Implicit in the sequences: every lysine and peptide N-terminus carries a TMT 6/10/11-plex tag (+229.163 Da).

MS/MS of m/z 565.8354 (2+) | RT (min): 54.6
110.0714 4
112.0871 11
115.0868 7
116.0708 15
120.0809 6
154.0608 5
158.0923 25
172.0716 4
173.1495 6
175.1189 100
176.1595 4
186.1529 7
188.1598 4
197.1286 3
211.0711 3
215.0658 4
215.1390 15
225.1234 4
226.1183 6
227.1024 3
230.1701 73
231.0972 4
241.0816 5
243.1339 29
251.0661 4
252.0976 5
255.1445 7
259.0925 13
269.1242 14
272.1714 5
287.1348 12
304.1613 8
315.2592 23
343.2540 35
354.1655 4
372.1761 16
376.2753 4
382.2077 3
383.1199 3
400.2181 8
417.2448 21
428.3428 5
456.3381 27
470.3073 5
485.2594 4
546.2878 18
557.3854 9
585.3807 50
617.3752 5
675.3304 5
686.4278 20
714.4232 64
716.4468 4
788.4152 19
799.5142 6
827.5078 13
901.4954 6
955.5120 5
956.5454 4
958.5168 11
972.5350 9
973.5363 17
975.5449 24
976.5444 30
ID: LLEELER
How sure: 0.90
Other candidates: none found
Calculated monoisotopic mass: 1129.6546 Da
Mass error: +1.5 ppm
Share of listed intensity explained: 73%
Cleavages seen: 6 of 6
Measured neutral mass: 1129.656 Da
Identified fragments:
imm R-NH3: 112.0871
y(1)-NH3: 158.0923
y(1): 175.1189
internal LE-CO: 215.1390
internal LE-H2O: 225.1234
cleaved tag: 230.1701
internal EE-CO: 231.0972
internal EE-H2O: 241.0816
internal LE: 243.1339
internal EE: 259.0925
y(2)-NH3: 287.1348
y(2): 304.1613
a(1): 315.2592
b(1): 343.2540
internal LEE-H2O: 354.1655
internal LEE: 372.1761
y(3)-NH3: 400.2181
y(3): 417.2448
a(2): 428.3428
b(2): 456.3381
internal LEEL: 485.2594
y(4): 546.2878
a(3): 557.3854
b(3): 585.3807
y(5): 675.3304
a(4): 686.4278
b(4): 714.4232
y(6): 788.4152
a(5): 799.5142
b(5): 827.5078
b(6): 956.5454

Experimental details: The material is from Lathyrus oleraceus subsp. oleraceus. Sample details: material: seed protein isolate. The protease used was trypsin. Recorded with HCD fragmentation (instrument: Q Exactive).